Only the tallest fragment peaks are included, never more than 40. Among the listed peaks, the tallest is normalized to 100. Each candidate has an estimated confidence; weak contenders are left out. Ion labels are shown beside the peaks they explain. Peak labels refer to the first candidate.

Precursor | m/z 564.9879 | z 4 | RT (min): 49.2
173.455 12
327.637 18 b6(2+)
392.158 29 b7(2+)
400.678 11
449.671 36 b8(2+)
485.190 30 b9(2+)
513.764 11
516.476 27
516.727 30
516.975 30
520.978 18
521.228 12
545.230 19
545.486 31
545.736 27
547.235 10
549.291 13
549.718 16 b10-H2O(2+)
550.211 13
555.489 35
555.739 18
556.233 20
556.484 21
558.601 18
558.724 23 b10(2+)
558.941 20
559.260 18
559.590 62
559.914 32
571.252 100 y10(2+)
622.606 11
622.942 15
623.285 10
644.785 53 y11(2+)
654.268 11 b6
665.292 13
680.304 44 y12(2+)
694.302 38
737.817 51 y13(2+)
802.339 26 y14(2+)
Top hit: LHGEGC[+57.0215]EDAFPC[+57.0215]SSTC[+57.0215]SSKK
Confidence in the match: 90%
Next best: n/a
Modified residues: carbamidomethylation on C6, carbamidomethylation on C12 and carbamidomethylation on C16; Formula: C90H141N27O35S3; Bond coverage: 5 of 19; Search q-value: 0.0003; From protein: Inositol polyphosphate-4-phosphatase type I A (Inpp4a, Q9EPW0); Position in protein: 555-574; Protein's organism: Mus musculus; Measured neutral mass: 2255.922 Da; Order taken from the database: L1-C6, P11-K20

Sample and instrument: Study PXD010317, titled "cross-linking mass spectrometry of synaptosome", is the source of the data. The material is from Mus musculus. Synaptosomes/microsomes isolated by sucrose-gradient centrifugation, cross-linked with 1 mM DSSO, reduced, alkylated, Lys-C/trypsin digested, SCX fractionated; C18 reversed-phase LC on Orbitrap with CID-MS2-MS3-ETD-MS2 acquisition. Conditions of this sample: run type: fraction series; strain: C57BL/6; material: hippocampus; extract: synaptosome fraction; treatment: DSSO cross-linking; fraction: SCX fraction 19. The protease here was trypsin. Recorded with CID fragmentation (instrument: LTQ Orbitrap Elite).